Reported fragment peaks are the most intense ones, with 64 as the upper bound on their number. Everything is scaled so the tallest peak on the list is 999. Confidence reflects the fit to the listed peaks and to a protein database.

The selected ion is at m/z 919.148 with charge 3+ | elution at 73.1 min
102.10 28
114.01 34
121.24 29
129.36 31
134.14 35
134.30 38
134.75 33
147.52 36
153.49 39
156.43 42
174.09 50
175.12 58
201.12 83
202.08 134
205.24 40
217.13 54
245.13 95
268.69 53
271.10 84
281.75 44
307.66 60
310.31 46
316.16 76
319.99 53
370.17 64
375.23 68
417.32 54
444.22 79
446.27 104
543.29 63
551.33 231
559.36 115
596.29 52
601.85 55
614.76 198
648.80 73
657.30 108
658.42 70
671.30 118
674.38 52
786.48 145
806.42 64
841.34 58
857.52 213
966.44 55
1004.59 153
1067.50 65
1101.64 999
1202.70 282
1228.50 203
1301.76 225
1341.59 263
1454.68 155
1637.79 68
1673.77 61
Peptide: NSSVTSEAHAEDLIVTPFAQVLASLR, secure, 99%
Mods: none
Formula: C120H195N33O41
Intensity explained: 78%
Source protein: 3',5'-cyclic-AMP phosphodiesterase 4A (PDE4A, P27815)
Organism: Homo sapiens
Annotation:
ion	m/z
a2	174.09
y1	175.12
int(VT)	201.12
b2	202.08
int(PF-CO)	217.13
int(PF)	245.13
b3-H2O	271.10
int(PFA)	316.16
b4-H2O	370.17
y3	375.23
int(PFAQ)	444.22
y4	446.27
int(PFAQV)	543.29
y10²⁺	551.33
y5	559.36
y11²⁺	601.85
b12²⁺	614.76
y6	658.42
b13²⁺	671.30
y7	786.48
y8	857.52
y9	1004.59
y10	1101.64
y11	1202.70
b12	1228.50
y12	1301.76
b13	1341.59
b14	1454.68
b16-NH3	1637.79

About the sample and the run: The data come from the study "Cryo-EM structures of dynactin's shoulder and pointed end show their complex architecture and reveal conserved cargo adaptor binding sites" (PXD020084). The sample was sourced from Homo sapiens. The sample: run type: fraction series; material: purified dynactin complex from brain; treatment: BS3 crosslinking; dose: 1.5 mM BS3; time: 2 hours crosslinking at 4 °C; extract: peptide size exclusion crosslink enrichment; fraction: SEC fraction 10. Proteolytic enzyme: trypsin. Instrument used: Orbitrap Fusion Lumos.